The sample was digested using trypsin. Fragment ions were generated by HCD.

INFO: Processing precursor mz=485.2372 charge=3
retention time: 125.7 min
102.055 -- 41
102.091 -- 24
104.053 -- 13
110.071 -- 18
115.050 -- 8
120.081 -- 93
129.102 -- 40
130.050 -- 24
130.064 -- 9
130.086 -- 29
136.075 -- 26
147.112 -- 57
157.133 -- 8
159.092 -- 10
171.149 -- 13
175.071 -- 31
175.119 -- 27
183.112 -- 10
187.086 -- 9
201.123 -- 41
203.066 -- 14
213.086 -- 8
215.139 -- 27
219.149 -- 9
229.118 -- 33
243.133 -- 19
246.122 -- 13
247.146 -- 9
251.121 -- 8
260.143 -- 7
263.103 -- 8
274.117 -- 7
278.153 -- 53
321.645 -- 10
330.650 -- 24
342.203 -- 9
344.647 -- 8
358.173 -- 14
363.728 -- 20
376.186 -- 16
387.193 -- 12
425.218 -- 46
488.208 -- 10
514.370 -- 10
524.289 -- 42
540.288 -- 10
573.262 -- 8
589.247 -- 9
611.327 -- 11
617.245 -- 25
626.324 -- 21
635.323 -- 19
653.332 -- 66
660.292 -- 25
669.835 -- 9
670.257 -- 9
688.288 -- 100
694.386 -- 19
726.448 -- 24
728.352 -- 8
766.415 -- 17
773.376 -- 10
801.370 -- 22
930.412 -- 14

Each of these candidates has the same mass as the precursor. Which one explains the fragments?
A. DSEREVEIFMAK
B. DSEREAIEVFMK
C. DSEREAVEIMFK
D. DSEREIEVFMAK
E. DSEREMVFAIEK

The answer is B, DSEREAIEVFMK. Totals of matched b and y ions: 6 for A, 15 for B, 10 for C, 6 for D and 6 for E.

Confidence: secure, 99%
Explained peaks: 102.055: Imm-E | 104.053: Imm-M | 120.081: Imm-F | 129.102: y1-H2O | 130.086: y1-NH3 | 147.112: y1 | 175.071: a2 | 201.123: int. EV-CO | 203.066: b2 | 215.139: int. IE-CO | 219.149: int. VF-CO | 229.118: int. EV | 243.133: int. IE | 247.146: int. VF | 260.143: y2-H2O | 278.153: y2 | 342.203: int. IEV | 344.647: b6²⁺ | 358.173: int. EVF-H2O | 376.186: int. EVF | 425.218: y3 | 488.208: b4 | 524.289: y4 | 617.245: b5 | 626.324: y10²⁺ | 635.323: y5-H2O | 653.332: y5 | 660.292: a6 | 669.835: y11²⁺ | 688.288: b6 | 766.415: y6 | 773.376: a7 | 801.370: b7 | 930.412: b8